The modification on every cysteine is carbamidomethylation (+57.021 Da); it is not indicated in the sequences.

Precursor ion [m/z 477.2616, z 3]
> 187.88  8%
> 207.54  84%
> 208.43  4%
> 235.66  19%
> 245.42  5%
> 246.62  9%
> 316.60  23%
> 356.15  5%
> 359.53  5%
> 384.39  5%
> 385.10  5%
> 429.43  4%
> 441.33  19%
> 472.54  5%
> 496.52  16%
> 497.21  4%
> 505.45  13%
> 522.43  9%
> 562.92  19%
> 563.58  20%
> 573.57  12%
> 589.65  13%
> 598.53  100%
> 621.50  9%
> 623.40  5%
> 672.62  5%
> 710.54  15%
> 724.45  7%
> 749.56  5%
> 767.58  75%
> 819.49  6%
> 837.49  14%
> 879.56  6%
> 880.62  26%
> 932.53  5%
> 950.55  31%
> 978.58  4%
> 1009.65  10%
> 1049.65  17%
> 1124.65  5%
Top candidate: SFADEIGHTLLVK
How sure: 99%
Chemical formula: C65H104N16O20
Calculated monoisotopic mass: 1428.7613 Da
Intensity explained: 51%
Cleavages seen: 9 of 12
Observed mass: 1428.763 Da
Assigned peaks:
- y3, 359.53
- y4, 472.54
- y5, 573.57
- y6, 710.54
- y6++, 356.15
- y7, 767.58
- y7++, 384.39
- y8, 880.62
- y9, 1009.65
- y9++, 505.45
- y10, 1124.65
- y10++, 562.92
- y11++, 598.53
- b8++, 429.43
- y7-H2O, 749.56
- y9-H2O++, 496.52
- y11-H2O++, 589.65

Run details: Conditions of this sample: run type: fraction series; organism: Candidatus Nanohaloarchaeum antarcticus with Halorubrum lacusprofundi (enrichment co-culture); material: cells (whole cell protein extract); extract: SDS-PAGE gel slice, in-gel trypsin digest; fraction: gel slice 52-95 kDa. Peptides were produced with trypsin as the protease. The mass spectrometer used for acquisition was Orbitrap Fusion Lumos. Fragment masses are of low resolution, good to about 0.5 m/z.